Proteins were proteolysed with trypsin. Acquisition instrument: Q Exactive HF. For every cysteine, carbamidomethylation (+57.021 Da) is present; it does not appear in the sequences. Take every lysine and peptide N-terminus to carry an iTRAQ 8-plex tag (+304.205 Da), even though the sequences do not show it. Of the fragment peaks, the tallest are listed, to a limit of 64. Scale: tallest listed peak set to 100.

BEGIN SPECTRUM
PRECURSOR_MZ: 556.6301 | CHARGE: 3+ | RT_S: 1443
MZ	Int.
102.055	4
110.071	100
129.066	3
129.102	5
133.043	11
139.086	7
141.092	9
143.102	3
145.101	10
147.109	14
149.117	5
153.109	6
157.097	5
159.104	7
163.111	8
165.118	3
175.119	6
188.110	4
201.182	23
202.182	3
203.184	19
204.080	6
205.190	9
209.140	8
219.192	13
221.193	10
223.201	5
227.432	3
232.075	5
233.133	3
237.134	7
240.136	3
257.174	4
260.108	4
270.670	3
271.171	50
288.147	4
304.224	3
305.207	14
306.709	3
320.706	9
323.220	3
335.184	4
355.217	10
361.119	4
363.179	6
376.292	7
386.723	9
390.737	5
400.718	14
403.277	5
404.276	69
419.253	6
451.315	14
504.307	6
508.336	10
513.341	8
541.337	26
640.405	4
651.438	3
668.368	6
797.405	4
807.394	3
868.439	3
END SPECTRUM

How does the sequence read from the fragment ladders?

Converting the precursor at m/z 556.6301 (3+) to neutral mass gives 1666.868 Da.

The y ions, taken from the C-terminus, build up from water plus a proton (19.018):
y1 451.315: +432.297 = K(+304.21)
y2 508.336: +57.021 = G
y3 668.368: +160.032 = C(+57.02)
y4 797.405: +129.037 = E
y5 868.439: +71.034 = A
MH+ - last y ion: 799.44 = an unassigned stretch

b ions in order from the N-terminus, measured from a proton (1.007):
b1 404.276: +403.269 = V with the terminal +304.21
b2 541.337: +137.061 = H
b3 640.405: +99.068 = V

b 640.405 plus y 868.439 differs from the neutral mass plus two protons by 160.04 = C(+57.02)

Match: VHVCAECGK, calculated mass 1666.874 Da.

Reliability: high, 99%
Fragment annotation:
  451.315 y1 +K
  508.336 y2 +G
  668.368 y3 +C
  797.405 y4 +E
  868.439 y5 +A
  404.276 b1 +V
  541.337 b2 +H
  271.171 b2^2+
  640.405 b3 +V
  320.706 b3^2+
  400.718 b4^2+ +C
  513.341 a2
  204.080 int(CA-CO)
  209.140 int(HV-CO)
  232.075 int(CA)
  237.134 int(HV)
  102.055 imm E
  110.071 imm H
  133.043 imm C(cam)